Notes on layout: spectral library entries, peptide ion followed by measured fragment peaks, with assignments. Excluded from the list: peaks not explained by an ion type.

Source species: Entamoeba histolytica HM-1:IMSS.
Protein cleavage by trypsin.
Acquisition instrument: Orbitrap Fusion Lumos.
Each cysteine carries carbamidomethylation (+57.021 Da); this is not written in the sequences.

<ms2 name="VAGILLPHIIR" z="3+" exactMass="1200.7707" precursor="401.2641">
<m_z>143.118 171.113 175.119 242.150 269.676 271.176 284.197 288.203 318.203 355.234 384.261 538.346 635.398 748.481 861.566</m_z>
<ab>6943 3523 5907 1999 977 2729 2417 3105 2994 887 558 879 10000 2360 1856</ab>
<assignment>"a2" "b2" "y1" "int. AGI" "y4^2" "y2-NH3" "int. GIL" "y2" "y5^2" "int. AGIL" "y3-NH3" "y4" "y5" "y6" "y7"</assignment>
</ms2>
How sure: high, 99%